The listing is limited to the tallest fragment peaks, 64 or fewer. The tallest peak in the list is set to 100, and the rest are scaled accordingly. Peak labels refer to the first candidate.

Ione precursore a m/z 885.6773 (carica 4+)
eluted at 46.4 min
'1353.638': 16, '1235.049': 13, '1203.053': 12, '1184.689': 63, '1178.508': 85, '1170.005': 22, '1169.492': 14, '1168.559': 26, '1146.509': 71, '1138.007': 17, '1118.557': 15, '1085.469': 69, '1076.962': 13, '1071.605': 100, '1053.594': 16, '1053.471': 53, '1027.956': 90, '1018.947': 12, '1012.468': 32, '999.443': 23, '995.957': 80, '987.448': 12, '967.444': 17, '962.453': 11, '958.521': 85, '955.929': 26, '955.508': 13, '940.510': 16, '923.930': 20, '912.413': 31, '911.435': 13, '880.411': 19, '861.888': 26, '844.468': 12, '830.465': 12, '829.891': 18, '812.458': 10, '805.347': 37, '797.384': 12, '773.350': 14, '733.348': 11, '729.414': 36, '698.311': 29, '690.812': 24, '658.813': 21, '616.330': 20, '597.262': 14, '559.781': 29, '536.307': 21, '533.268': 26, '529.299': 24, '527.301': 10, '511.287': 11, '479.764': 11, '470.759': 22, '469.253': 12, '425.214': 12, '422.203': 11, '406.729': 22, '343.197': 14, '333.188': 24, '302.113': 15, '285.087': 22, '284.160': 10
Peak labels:
y_3+	333.19
y_5+	533.27
y_7+	733.35
y_9+	962.45
y_10+	1118.56
y_10++	559.78
y_12++	690.81
y_14++	805.35
y_15++	861.89
y_16++	912.41
y_17++	955.93
y_18++	999.44
y_19++	1027.96
y_20++	1085.47
y_21++	1178.51
y_22++	1235.05
b_5+	529.30
b_6+	616.33
b_7+	729.41
b_8+	830.47
b_9+	958.52
b_9++	479.76
b_10+	1071.61
b_10++	536.31
b_11+	1184.69
y_8-H2O++	422.20
y_12-CH4SO++	658.81
y_14-CH4SO++	773.35
y_15-CH4SO++	829.89
y_16-CH4SO++	880.41
y_17-CH4SO++	923.93
y_18-CH4SO++	967.44
y_19-CH4SO++	995.96
y_19-H2O++	1018.95
y_20-CH4SO++	1053.47
y_20-NH3++	1076.96
y_21-CH4SO++	1146.51
y_21-NH3++	1170.01
b_5-H2O+	511.29
b_8-H2O+	812.46
b_8-H2O++	406.73
b_9-H2O+	940.51
b_9-H2O++	470.76
b_10-H2O+	1053.59
b_10-H2O++	527.30
b_22-NH3++	1203.05
int(WD)	302.11
int(LTQ)	343.20
Leading candidate: KDATLSLTQLIWDGSSTINDM[Oxidation]DRTQAEAESAR, high, 99%
Modified residues: oxidation on M21
Molecular formula: C146H239N43O57S
Bonds covered: 20 of 31
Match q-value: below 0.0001
Protein match: Outer membrane efflux protein (VSAL_II0019, B6EQ11)
Protein positions: 89-120
Observed mass: 3538.680 Da
Residues the ladder does not order: K1-L5, N19-D20, M21-D22, T24-Q25, A26-E27, A28-E29, S30-R32

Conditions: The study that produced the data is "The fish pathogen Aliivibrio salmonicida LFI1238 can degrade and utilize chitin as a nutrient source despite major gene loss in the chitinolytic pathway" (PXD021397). Material from Aliivibrio salmonicida LFI1238 was analysed. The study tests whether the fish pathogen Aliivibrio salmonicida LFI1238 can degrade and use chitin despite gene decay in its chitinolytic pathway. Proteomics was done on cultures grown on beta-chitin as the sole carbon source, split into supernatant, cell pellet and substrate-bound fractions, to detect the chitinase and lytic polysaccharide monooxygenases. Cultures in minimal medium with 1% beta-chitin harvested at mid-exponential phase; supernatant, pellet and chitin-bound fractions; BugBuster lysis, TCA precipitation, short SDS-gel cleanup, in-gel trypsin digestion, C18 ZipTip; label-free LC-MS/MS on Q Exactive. Experimental condition: strain: LFI1238; medium: minimal medium with 1% beta-chitin as sole carbon source; time: mid-exponential phase. Proteolysis was carried out with trypsin. Spectra were recorded on Q Exactive using HCD fragmentation.